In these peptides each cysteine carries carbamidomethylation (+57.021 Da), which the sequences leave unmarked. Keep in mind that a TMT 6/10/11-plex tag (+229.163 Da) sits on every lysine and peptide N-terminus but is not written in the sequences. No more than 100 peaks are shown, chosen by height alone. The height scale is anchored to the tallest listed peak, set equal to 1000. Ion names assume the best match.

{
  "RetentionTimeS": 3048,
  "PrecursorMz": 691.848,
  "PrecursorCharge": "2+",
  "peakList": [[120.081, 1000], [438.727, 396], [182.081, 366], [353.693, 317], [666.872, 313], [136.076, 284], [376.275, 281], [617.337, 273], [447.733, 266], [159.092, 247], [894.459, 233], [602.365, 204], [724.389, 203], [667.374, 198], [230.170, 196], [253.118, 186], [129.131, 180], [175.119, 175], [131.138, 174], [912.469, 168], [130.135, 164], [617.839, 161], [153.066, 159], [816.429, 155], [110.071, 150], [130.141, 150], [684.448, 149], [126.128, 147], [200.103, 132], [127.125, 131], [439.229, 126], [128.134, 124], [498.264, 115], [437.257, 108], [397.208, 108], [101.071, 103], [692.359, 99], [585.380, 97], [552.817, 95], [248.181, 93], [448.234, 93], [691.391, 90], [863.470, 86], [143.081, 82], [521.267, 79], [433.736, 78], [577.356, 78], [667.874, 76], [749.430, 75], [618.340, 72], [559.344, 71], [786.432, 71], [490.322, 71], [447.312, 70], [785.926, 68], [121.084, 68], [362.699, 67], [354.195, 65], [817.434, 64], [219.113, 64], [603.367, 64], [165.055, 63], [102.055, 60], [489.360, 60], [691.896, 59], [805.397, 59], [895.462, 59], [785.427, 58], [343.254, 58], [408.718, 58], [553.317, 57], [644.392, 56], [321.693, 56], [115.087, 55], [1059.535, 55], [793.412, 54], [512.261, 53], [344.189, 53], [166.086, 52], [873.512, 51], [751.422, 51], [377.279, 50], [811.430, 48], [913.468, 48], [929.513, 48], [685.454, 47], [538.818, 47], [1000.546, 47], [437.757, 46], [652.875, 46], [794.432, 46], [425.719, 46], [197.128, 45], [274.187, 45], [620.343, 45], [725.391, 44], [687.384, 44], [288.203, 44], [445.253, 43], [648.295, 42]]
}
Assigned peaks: 182.08 (y1 +Y) | 253.12 (y2 +A) | 343.25 (b1 +I) | 490.32 (b2 +F) | 577.36 (b3 +S) | 724.39 (b4 +M(ox)) | 912.47 (b6 +ST) | 1059.54 (b7 +F) | 559.34 (b3-H2O) | 793.41 (b5-H2O) | 894.46 (b6-H2O) | 120.08 (imm. F) | 136.08 (imm. Y) | 230.17 (whole tag) | 126.13 (tag reporter) | 127.13 (tag reporter) | 128.13 (tag reporter) | 129.13 (tag reporter) | 130.14 (tag reporter) | 130.14 (tag reporter) | 131.14 (tag reporter) | 121.08 (imm. F isotope) | 725.39 (b4 isotope) | 895.46 (b6-H2O isotope) | 913.47 (b6 isotope)
Leading candidate: IFSM(ox)STFAAY
Confidence: 99%
Competing matches: n/a
PTMs: oxidation on M4 | Bonds covered: 8 of 9 | Protein match: Uncharacterized protein (DQK91_02315, A0A6P1ZLU3) | Measured neutral mass: 1381.681 Da | Termini: one end was not made by the enzyme | Order not fixed by the main ion series: S5-T6

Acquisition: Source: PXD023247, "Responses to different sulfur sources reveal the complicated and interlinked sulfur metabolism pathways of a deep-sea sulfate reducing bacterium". Taxonomy: Oceanidesulfovibrio marinus. Digestion enzyme: trypsin. Measured on Q Exactive Plus (HCD).